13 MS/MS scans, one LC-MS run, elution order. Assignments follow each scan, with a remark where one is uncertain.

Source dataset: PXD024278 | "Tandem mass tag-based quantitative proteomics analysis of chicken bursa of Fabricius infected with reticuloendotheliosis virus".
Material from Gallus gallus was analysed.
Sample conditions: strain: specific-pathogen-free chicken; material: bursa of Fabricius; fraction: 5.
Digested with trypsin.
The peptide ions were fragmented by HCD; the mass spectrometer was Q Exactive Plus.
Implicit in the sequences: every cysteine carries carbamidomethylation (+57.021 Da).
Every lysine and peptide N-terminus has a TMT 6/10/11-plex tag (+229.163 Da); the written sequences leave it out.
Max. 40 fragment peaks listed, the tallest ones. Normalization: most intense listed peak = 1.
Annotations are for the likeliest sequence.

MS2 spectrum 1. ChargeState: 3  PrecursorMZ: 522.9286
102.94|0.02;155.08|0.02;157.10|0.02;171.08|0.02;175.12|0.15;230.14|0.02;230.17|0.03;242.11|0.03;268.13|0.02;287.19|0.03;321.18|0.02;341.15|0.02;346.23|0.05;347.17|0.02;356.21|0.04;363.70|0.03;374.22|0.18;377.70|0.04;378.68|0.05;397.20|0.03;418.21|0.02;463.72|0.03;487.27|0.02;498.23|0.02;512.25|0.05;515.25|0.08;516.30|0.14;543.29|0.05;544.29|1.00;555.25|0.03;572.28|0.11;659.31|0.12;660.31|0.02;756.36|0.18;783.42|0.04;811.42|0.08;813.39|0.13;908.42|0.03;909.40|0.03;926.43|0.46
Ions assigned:
544.29 b4
926.43 y10
374.22 b2
756.36 y8
175.12 y1
516.30 a4
813.39 y9
659.31 y7
572.28 y6
811.42 b7
515.25 y5
512.25 y11²⁺
346.23 a2
378.68 y8²⁺
356.21 b2-H2O
783.42 a7
463.72 y10²⁺
287.19 b1
909.40 y10-NH3
230.17 whole tag
555.25 y6-NH3
908.42 y10-H2O
242.11 int. GPS
347.17 y3
341.15 int. PAGD
268.13 int. P[Oxidation]GP
498.23 y5-NH3
155.08 int. GP
487.27 b3
171.08 int. P[Oxidation]G
418.21 y4
Suggested sequence: GSP[Oxidation]GPP[Oxidation]GPSGPAGDR
Confidence in the match: 90%
Intensity explained: 92%; Neutral mass: 1565.764 Da

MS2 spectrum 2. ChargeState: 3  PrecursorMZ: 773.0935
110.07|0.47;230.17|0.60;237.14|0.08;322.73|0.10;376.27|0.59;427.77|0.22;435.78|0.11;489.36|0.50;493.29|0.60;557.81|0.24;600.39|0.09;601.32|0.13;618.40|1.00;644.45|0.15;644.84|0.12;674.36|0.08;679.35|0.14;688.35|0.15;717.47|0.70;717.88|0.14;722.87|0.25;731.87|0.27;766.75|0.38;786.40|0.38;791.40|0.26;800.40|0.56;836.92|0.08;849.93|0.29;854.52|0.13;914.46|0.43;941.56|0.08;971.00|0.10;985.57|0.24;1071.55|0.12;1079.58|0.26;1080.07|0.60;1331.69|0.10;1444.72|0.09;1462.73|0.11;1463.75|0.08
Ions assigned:
618.40 y3
717.47 y4
230.17 whole tag
493.29 b5²⁺
376.27 y1
800.40 b11²⁺
489.36 y2
110.07 immonium H
914.46 b13²⁺
766.75 precursor-H2O³⁺
849.93 b12²⁺
731.87 b10²⁺
791.40 b11-H2O²⁺
722.87 b10-H2O²⁺
985.57 b5
557.81 b6²⁺
427.77 y5²⁺
688.35 b9²⁺
644.45 b2
679.35 b9-H2O²⁺
601.32 b7²⁺
854.52 y5
644.84 b8²⁺
1462.73 b10
435.78 b4²⁺
971.00 b14²⁺
322.73 b2²⁺
1331.69 y10
1444.72 b10-H2O
600.39 y3-H2O
836.92 y13²⁺
941.56 y6
237.14 int. HV
Suggested sequence: GKPEDESSSSHVEIK isolated at M+1
Confidence in the match: 99%
Intensity explained: 85%; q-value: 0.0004; Neutral mass: 2316.259 Da (M+1 peak)

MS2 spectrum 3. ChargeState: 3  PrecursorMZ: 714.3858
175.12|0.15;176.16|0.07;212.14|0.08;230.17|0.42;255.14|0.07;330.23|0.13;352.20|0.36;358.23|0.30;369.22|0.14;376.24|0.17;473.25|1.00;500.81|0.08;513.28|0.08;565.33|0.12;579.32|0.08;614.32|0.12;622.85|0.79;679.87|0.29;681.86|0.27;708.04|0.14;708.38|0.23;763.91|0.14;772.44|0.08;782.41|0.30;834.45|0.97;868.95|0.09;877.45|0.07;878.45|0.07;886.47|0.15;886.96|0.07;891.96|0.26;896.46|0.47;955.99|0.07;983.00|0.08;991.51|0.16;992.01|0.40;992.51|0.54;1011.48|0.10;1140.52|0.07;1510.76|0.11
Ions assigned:
473.25 b2
834.45 y14²⁺
622.85 b7²⁺
896.46 y9
230.17 whole tag
352.20 y3-NH3
358.23 b1
782.41 y8
679.87 b8²⁺
891.96 y15²⁺
708.38 precursor-NH3³⁺
175.12 y1
369.22 y3
708.04 precursor-H2O³⁺
763.91 b10²⁺
330.23 a1
565.33 b6²⁺
614.32 y6
1011.48 y10
500.81 b5²⁺
513.28 y5
878.45 y9-H2O
877.45 b13-H2O²⁺
1140.52 y11
255.14 y2-NH3
Suggested sequence: QN[Deamidated]GKLEDNPATGSPPR isolated at M+1
Confidence in the match: 90%
Intensity explained: 74%; Neutral mass: 2140.136 Da (M+1 peak)

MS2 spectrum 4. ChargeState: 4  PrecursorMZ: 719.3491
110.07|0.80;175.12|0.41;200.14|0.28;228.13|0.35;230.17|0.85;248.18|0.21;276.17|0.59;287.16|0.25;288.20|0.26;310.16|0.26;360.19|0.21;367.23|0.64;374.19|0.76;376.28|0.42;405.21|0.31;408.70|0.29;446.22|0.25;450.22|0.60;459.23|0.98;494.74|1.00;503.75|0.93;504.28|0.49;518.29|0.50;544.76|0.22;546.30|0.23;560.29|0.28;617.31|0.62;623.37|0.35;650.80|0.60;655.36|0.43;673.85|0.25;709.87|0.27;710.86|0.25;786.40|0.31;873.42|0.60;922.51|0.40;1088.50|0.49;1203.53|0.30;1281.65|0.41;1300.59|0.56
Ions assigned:
494.74 b7-H2O²⁺
459.23 b6-H2O²⁺
503.75 b7²⁺
230.17 whole tag
110.07 immonium H
374.19 b4²⁺
367.23 b1
617.31 b9²⁺
873.42 y7
650.80 y11²⁺
276.17 y2
1300.59 y11
518.29 y4
504.28 b2
1088.50 y9
655.36 y5
175.12 y1
228.13 int. IN
786.40 y6
405.21 y3
1203.53 y10
408.70 b5-H2O²⁺
200.14 int. IN-CO
560.29 b8²⁺
310.16 b3²⁺
673.85 b10²⁺
544.76 y9²⁺
Suggested sequence: HHN[Deamidated]QSTAINLNNPDSQSMHLETR
Confidence in the match: 95%
Intensity explained: 77%; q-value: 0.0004; Neutral mass: 2873.367 Da

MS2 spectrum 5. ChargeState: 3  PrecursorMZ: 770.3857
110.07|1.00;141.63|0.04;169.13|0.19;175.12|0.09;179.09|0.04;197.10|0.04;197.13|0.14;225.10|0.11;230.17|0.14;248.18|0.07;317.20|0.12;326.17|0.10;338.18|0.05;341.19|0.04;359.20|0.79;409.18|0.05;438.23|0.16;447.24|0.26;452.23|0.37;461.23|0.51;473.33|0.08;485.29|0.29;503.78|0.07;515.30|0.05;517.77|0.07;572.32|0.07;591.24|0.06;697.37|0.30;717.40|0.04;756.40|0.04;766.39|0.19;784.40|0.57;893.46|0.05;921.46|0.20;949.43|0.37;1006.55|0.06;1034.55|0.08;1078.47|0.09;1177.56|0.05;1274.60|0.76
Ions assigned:
110.07 immonium H
359.20 y3
1274.60 y11
784.40 b6
461.23 b7²⁺
949.43 y8
452.23 b7-H2O²⁺
697.37 b5
485.29 b3
921.46 b7
766.39 b6-H2O
169.13 int. PV-CO
230.17 whole tag
197.13 int. PV
317.20 b1
225.10 int. SH
326.17 int. PVE
1078.47 y9
175.12 y1
1034.55 b8
517.77 b8²⁺
591.24 int. PSQYD
1006.55 a8
893.46 a7
1177.56 y10
338.18 int. SHI
197.10 int. SH-CO
756.40 a6
341.19 y3-H2O
Suggested sequence: SPAPN[Deamidated]SHIPVEPSQYDPSR isolated at M+1
Confidence in the match: 85%
Intensity explained: 88%; Neutral mass: 2308.135 Da (M+1 peak)

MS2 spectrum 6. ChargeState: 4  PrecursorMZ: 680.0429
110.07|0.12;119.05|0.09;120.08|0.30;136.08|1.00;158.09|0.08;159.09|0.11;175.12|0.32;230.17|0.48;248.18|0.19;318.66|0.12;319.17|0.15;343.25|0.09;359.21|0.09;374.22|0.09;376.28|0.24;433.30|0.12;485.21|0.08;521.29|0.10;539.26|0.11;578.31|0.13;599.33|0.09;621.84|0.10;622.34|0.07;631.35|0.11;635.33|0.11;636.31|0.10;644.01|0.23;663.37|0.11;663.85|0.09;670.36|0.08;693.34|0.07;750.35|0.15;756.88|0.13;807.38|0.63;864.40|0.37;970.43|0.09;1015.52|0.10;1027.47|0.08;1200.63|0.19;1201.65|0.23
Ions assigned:
136.08 immonium Y
807.38 b7
230.17 whole tag
864.40 b8
175.12 y1
120.08 immonium F
319.17 y3
750.35 y8
578.31 b4
318.66 y6²⁺
539.26 y5
635.33 b5
636.31 y6
521.29 b3
374.22 b2
970.43 y10
1027.47 b9
158.09 y1-NH3
693.34 y7
Suggested sequence: GSFGGGDGYN[Deamidated]GFGDGGNYGGGPGYGSR isolated at M+1
Confidence in the match: 75%
Other contenders: GSFGGGDGYNGFGDGGN[Deamidated]YGGGPGYGSR isolated at M+1 (15%)
Neutral mass: 2716.142 Da (M+1 peak)

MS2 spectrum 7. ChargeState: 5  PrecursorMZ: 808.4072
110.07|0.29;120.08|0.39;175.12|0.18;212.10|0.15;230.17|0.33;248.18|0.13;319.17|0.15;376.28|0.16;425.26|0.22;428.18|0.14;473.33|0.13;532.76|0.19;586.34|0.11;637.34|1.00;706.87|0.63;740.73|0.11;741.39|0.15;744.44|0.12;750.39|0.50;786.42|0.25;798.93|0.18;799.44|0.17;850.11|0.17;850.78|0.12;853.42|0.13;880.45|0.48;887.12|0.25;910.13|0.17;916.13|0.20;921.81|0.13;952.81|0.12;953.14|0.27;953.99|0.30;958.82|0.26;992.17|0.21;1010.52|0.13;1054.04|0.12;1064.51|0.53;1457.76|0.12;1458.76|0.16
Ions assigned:
637.34 y5
706.87 b10²⁺
1064.51 y9
750.39 b11²⁺
880.45 b13²⁺
120.08 immonium F
230.17 whole tag
953.99 b14²⁺
110.07 immonium H
958.82 b23³⁺
887.12 b21³⁺
425.26 y3
916.13 b22³⁺
532.76 y9²⁺
798.93 b12²⁺
175.12 y1
212.10 int. PN
741.39 b11-H2O²⁺
319.17 y5²⁺
428.18 int. PNTD
853.42 y7
1010.52 b15²⁺
1054.04 b16²⁺
Suggested sequence: YLQQNRPPADSPYFLSLSSHQSQVPNTDPDLHR isolated at M+1
Confidence in the match: 85%
Intensity explained: 72%; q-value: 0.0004; Neutral mass: 4037.000 Da (M+1 peak)

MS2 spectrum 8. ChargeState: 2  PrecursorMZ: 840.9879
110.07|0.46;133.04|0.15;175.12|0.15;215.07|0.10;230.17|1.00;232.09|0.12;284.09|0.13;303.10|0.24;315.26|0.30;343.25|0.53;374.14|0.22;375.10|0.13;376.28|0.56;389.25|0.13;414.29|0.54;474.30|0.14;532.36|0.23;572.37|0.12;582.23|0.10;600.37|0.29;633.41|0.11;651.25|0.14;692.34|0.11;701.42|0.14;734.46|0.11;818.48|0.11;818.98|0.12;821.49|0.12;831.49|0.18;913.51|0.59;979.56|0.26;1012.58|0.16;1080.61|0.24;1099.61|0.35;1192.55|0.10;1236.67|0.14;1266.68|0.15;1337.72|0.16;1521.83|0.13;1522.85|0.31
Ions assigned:
230.17 whole tag
376.28 y1
414.29 b2
343.25 b1
315.26 a1
600.37 b3
979.56 y8
1080.61 y9
532.36 y3
831.49 precursor-H2O²⁺
1337.72 y11
1266.68 y10
701.42 b4
821.49 y6
572.37 a3
734.46 y5
633.41 y4
Suggested sequence: LAWTGTSTTGVK isolated at M+1
Confidence in the match: 99%
Intensity explained: 54%; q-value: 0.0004; Neutral mass: 1679.961 Da (M+1 peak)

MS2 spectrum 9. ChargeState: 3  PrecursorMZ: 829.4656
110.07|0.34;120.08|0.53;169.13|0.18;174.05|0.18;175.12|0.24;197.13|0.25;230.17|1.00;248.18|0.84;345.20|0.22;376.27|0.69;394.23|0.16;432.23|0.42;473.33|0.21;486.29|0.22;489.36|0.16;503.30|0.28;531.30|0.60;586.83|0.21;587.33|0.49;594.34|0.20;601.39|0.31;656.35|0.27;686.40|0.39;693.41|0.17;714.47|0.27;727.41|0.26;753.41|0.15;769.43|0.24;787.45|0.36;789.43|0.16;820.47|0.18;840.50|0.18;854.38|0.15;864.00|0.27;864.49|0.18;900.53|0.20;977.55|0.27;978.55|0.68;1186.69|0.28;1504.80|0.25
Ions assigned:
230.17 whole tag
376.27 y1
978.55 y15²⁺
531.30 b3
432.23 b2
503.30 a3
714.47 y4
727.41 b5
1504.80 y10
345.20 b1
586.83 y7-NH3²⁺
840.50 b6
489.36 y2
Suggested sequence: DSVPVIAAPSMW[Dioxidation]TRPQIK
Confidence in the match: 75%
Other contenders: DSVPVIAAPSM[Dioxidation]WTRPQIK (15%)
The site of the modification is ambiguous.
Neutral mass: 2485.375 Da

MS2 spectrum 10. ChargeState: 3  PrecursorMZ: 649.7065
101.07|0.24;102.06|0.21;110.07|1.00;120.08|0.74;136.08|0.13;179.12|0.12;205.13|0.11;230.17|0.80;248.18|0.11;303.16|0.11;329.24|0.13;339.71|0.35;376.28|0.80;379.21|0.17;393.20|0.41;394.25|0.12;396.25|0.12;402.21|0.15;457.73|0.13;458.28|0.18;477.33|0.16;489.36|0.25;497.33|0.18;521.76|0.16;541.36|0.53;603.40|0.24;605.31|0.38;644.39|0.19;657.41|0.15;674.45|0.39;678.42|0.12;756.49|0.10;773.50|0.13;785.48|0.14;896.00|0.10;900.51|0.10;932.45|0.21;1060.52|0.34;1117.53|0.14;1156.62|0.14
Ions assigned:
230.17 whole tag
376.28 y1
674.45 y4
605.31 b3
1060.52 b7
489.36 y2
603.40 y3
101.07 immonium Q
102.06 immonium E
932.45 b6
458.28 b2
657.41 y4-NH3
773.50 y5
756.49 y5-NH3
Suggested sequence: LDM[Oxidation]PTEQIVANLK isolated at M+1
Confidence in the match: 99%
Intensity explained: 43%; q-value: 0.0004; Neutral mass: 1946.098 Da (M+1 peak)

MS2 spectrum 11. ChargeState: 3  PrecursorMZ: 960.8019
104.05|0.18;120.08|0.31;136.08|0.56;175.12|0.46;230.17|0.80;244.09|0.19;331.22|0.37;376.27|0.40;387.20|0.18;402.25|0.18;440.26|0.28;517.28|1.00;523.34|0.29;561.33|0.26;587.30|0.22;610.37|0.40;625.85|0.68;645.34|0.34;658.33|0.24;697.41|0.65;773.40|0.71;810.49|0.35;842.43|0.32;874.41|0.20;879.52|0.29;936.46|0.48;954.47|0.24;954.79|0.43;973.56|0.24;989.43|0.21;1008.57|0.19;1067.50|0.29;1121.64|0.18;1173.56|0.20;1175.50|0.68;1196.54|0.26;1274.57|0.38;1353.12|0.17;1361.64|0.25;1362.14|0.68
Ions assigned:
517.28 b3
230.17 whole tag
773.40 b5
625.85 y8²⁺
136.08 immonium Y
936.46 b6
175.12 y1
954.79 precursor-NH3³⁺
331.22 b1
645.34 b4
842.43 y12²⁺
120.08 immonium F
1067.50 b7
879.52 y5
440.26 y5²⁺
561.33 y7²⁺
1196.54 b8
954.47 precursor-H2O³⁺
244.09 int. DQ
1008.57 y6
402.25 b2
104.05 immonium M
1121.64 y7
Suggested sequence: TADQQYMEGFNDELEAFKER isolated at M+1
Confidence in the match: 99%
Intensity explained: 61%; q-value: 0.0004; Neutral mass: 2879.384 Da (M+1 peak)

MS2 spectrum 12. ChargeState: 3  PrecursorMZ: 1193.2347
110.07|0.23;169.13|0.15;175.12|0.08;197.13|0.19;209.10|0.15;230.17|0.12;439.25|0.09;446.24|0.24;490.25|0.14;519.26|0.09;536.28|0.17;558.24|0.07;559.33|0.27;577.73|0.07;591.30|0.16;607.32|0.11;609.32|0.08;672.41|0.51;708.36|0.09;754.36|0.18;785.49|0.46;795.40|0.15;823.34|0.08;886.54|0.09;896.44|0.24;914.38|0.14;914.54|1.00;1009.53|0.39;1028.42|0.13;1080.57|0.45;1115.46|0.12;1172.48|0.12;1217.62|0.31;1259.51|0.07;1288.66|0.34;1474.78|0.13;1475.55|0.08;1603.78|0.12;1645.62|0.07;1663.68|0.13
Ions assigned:
1080.57 y10
1009.53 y9
1288.66 y12
1217.62 y11
896.44 y8
110.07 immonium H
197.13 int. PV
754.36 b4
536.28 y4
591.30 b3
169.13 int. PV-CO
795.40 y7
209.10 int. AH
914.38 b5
490.25 b2
1028.42 b6
1474.78 y14
1663.68 b13
1603.78 y15
1115.46 b7
1172.48 b8
230.17 whole tag
607.32 y5
519.26 y4-NH3
439.25 int. PVIE
708.36 y6
175.12 y1
609.32 y11²⁺
1259.51 b9
Suggested sequence: METYCNSGSTDTSPVIESVAHALTSTAPYTR isolated at M+2
Confidence in the match: 99%
Intensity explained: 62%; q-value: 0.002; Neutral mass: 3576.682 Da (M+2 peak)

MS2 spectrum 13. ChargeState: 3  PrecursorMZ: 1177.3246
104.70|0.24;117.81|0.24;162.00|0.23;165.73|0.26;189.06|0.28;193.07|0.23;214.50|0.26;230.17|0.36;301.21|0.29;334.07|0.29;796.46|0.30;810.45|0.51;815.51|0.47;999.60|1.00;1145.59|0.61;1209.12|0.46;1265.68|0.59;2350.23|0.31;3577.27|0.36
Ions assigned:
999.60 y7
1265.68 b19²⁺
810.45 b10²⁺
815.51 y5
1209.12 b18²⁺
230.17 whole tag
Suggested sequence: EVFGDQLLMKPVEASADQLPSPTQLK isolated at M+1
Confidence in the match: 60%
Neutral mass: 3528.952 Da (M+1 peak)